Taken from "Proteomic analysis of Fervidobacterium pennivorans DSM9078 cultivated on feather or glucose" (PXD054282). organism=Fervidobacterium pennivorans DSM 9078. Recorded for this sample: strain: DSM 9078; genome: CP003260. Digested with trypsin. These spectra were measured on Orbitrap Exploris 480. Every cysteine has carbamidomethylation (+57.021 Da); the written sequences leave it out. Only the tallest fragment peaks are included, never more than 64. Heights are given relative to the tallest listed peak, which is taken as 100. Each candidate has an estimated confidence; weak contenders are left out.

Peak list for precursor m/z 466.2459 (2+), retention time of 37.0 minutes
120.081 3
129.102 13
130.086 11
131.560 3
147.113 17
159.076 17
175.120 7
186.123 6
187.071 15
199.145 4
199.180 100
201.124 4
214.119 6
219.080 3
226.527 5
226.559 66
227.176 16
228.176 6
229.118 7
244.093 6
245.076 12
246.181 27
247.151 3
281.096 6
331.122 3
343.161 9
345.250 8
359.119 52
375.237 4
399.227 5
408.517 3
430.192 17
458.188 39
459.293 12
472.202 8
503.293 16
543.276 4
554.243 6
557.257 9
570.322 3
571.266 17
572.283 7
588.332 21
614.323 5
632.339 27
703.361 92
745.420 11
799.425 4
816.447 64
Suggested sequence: DALEQSLR (99%)
Modified residues: none
Molecular formula: C38H66N12O15
Calculated mass: 930.4771 Da
Matched intensity: 22%
Protein: Protein translocase subunit SecD (secD, H9UE72)
Residues: 306-313
Taxon: Fervidobacterium pennivorans
Measured neutral mass: 930.477 Da
Stretches of unproven order: S6-L7
Matched peaks:
120.081 3 unknown
129.102 13 unknown
130.086 11 unknown
131.560 3 unknown
147.113 17 unknown
159.076 17 a2
175.120 7 y1
186.123 6 unknown
187.071 15 b2
199.145 4 unknown
199.180 100 unknown
201.124 4 unknown
214.119 6 unknown
219.080 3 unknown
226.527 5 unknown
226.559 66 unknown
227.176 16 unknown
228.176 6 unknown
229.118 7 unknown
244.093 6 unknown
245.076 12 unknown
246.181 27 unknown
247.151 3 unknown
281.096 6 unknown
331.122 3 unknown
343.161 9 unknown
345.250 8 unknown
359.119 52 unknown
375.237 4 y3
399.227 5 unknown
408.517 3 unknown
430.192 17 unknown
458.188 39 unknown
459.293 12 unknown
472.202 8 unknown
503.293 16 y4
543.276 4 unknown
554.243 6 unknown
557.257 9 b5
570.322 3 unknown
571.266 17 unknown
572.283 7 unknown
588.332 21 unknown
614.323 5 y5-H2O
632.339 27 y5
703.361 92 unknown
745.420 11 y6
799.425 4 y7-NH3
816.447 64 y7